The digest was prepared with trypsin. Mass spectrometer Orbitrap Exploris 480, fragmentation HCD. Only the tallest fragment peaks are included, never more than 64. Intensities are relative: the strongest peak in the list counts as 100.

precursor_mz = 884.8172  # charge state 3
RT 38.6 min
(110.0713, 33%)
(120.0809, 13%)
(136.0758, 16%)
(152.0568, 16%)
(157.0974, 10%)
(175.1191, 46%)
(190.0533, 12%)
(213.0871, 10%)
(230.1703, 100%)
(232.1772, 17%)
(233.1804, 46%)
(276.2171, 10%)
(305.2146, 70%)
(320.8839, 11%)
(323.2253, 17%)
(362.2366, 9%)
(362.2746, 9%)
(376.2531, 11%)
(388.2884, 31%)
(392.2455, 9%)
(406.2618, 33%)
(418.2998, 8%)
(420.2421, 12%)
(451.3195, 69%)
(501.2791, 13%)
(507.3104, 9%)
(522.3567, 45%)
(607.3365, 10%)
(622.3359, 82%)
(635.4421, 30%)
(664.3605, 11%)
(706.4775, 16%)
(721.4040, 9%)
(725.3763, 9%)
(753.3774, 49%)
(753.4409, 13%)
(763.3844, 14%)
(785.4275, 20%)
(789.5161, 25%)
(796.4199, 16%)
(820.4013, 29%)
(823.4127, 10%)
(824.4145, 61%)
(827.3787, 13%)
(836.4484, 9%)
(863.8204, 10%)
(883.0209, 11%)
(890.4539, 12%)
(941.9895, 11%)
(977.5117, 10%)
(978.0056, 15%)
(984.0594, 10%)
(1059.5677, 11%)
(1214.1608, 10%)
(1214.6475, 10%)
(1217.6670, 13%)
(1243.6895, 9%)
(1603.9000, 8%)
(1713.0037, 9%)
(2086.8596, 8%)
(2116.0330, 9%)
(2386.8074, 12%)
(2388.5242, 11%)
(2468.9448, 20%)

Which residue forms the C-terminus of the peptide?
Lysine (K).

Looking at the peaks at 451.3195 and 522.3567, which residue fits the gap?
The gap equals 71.0372 and corresponds to alanine (A), which has a residue mass of 71.0371.

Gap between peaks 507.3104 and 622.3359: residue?
A gap of 115.0255 fits aspartate (D), residue mass 115.0269.

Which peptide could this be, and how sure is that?
[TMTpro]-TTDMAPSK[TMTpro]ETEM[Oxidation]ALAK[TMTpro] (almost certain)

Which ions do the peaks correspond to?
305.21 intact tag, 406.26 b1, 451.32 y1, 507.31 b2, 522.36 y2, 622.34 b3, 635.44 y3, 706.48 y4, 753.38 b4, 785.43 b9++, 789.52 y5-CH4SO, 796.42 a5, 824.41 b5